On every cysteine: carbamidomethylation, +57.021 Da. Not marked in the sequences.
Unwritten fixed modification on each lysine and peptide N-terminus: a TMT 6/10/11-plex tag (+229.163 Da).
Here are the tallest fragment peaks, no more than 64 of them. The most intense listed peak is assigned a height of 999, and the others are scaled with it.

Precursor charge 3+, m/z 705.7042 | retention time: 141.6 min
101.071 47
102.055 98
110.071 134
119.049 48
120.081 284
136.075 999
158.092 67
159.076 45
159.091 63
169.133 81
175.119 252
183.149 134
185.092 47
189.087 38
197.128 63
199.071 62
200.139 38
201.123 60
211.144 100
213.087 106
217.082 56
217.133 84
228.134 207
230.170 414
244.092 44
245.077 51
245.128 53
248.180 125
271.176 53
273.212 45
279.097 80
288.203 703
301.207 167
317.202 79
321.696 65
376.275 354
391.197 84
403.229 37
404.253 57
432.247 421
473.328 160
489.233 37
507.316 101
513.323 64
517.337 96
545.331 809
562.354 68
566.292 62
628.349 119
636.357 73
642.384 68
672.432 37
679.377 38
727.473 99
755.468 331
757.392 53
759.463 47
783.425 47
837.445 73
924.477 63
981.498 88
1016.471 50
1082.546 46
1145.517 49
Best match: AMLPLYDTGSGTIYDLR (prob. 0.99)
Mods: only the fixed ones
Formula: C92[13C]4H152N21[15N]O29S
Calculated monoisotopic mass: 2114.0921 Da
Intensity explained: 64%
Cleavages seen: 14 of 16
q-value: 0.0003
Protein's organism: Mus musculus
Measured neutral mass: 2114.091 Da
Order not shown by the fragments: Y6-D7, G11-T12
Explained peaks: 136.075: Imm-Y, 158.092: y1-NH3, 159.076: internal TG, 175.119: y1, 183.149: internal LP-CO, 189.087: internal DT-CO, 199.071: internal DT-H2O, 211.144: internal LP, 217.082: internal DT, 230.170: whole tag, 271.176: y2-NH3, 273.212: a1, 279.097: internal YD, 288.203: y2, 301.207: b1, 403.229: y3, 404.253: a2, 432.247: b2, 489.233: internal PLYD, 517.337: a3, 545.331: b3, 566.292: y4, 642.384: b4, 679.377: y5, 727.473: a5, 755.468: b5, 837.445: y7, 924.477: y8, 981.498: y9, 1082.546: y10

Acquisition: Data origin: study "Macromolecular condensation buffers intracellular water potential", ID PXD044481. Species of origin: Mus musculus. Sample conditions: material: primary lung fibroblasts; tmt channels: control, hypoosmotic, hyperosmotic, low temperature, high temperature (duplicates) mixed in one run. The proteins had been digested by trypsin. Instrument used: Q Exactive. Fragmentation used: HCD.